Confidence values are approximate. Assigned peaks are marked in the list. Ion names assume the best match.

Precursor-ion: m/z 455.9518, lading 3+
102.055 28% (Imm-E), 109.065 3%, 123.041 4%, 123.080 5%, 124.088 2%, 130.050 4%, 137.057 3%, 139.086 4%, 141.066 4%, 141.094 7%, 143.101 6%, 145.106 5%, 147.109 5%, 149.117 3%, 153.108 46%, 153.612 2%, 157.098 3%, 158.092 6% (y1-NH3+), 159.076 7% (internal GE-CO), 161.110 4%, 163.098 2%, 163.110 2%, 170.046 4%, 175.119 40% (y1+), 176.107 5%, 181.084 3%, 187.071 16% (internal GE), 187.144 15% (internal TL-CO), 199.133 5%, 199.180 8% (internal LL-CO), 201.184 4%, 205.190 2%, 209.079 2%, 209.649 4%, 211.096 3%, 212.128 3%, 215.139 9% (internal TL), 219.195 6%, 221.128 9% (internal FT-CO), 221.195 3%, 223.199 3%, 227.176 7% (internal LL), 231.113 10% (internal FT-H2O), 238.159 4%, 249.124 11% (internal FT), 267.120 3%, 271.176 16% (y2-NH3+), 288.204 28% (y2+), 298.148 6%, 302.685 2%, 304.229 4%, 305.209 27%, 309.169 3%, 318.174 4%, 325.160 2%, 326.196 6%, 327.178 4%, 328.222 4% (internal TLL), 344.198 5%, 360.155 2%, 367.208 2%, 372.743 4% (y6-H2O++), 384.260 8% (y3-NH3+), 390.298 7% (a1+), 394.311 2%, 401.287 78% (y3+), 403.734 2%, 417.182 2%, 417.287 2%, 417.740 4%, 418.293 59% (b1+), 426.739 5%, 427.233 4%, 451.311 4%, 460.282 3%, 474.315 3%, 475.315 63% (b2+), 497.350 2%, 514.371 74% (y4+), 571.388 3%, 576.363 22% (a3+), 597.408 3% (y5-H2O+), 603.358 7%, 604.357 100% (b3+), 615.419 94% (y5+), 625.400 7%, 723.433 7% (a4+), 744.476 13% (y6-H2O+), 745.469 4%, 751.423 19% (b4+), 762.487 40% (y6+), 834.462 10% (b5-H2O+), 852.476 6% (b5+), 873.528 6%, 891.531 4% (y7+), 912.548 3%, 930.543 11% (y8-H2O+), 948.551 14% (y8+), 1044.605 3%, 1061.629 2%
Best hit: [iTRAQ8plex]-LGEFTLLLR (prob. 0.99)
Mods: an iTRAQ 8-plex tag on the N-terminus | Error: +0.1 ppm | Source protein: Uncharacterized protein (PTTT1_LOCUS28836, A0A8J9T815) | Species: Phaeodactylum tricornutum | Order not fixed by the main ion series: none

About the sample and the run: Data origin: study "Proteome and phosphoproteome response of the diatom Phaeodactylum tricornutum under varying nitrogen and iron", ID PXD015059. The specimen is from Phaeodactylum tricornutum. Recorded for this sample: material: cells. Digestion of the proteins employed trypsin. Mass spectrometer used: LTQ Orbitrap Velos.